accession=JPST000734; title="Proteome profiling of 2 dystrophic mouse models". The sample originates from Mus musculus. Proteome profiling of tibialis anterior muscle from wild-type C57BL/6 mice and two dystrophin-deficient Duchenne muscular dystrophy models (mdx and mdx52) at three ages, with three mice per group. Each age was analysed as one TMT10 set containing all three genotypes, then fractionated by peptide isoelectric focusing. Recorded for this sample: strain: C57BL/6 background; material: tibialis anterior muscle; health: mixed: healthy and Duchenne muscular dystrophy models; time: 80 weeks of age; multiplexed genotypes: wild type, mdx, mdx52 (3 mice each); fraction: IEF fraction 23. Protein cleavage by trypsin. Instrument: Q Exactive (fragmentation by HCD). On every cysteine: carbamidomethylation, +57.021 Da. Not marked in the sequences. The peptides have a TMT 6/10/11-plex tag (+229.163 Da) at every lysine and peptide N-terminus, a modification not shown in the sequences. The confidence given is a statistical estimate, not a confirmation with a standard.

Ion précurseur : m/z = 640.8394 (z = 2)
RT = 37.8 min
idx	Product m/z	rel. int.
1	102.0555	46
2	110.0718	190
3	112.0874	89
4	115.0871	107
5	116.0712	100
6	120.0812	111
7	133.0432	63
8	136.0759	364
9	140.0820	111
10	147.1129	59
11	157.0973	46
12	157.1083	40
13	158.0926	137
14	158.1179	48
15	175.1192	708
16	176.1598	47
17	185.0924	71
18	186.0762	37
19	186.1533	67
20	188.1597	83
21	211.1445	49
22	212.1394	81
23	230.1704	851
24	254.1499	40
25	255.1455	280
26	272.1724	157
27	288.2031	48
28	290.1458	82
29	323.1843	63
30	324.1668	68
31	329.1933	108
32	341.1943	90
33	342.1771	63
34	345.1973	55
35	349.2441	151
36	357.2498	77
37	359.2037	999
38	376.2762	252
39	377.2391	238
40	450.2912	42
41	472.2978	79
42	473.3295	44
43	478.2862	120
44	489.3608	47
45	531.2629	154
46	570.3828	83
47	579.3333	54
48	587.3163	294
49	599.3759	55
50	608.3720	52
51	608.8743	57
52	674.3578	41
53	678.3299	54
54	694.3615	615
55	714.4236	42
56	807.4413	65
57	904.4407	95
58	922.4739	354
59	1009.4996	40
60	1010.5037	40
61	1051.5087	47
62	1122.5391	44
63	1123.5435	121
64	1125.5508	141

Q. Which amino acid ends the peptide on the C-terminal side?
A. That is arginine (R).

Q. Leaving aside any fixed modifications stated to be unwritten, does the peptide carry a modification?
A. No, none.

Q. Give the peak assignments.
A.
175.12 y1
272.17 y2
359.20 y3
587.32 y5
904.44 y8
377.24 b1
478.29 b2
579.33 b3
694.36 b4
807.44 b5
922.47 b6
1009.50 b7
157.11 y1-H2O
158.09 y1-NH3
255.15 y2-NH3
341.19 y3-H2O
342.18 y3-NH3
349.24 a1
450.29 a2
157.10 int. SP-CO
185.09 int. SP
112.09 immonium R-NH3
120.08 immonium F
230.17 whole tag
1010.50 b7 M+1

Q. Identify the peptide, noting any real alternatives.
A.
- FTTDLDSPR [99%]

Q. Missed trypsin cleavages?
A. No, none.

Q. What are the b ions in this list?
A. b1, b2, b3, b4, b5, b6 and b7.

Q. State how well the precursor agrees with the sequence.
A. The deviation from the calculated m/z of 640.8378 is +2.4 ppm.

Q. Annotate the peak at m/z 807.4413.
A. The peak at m/z 807.4413 is b5: the first 5 residues (FTTDL), charge 1+.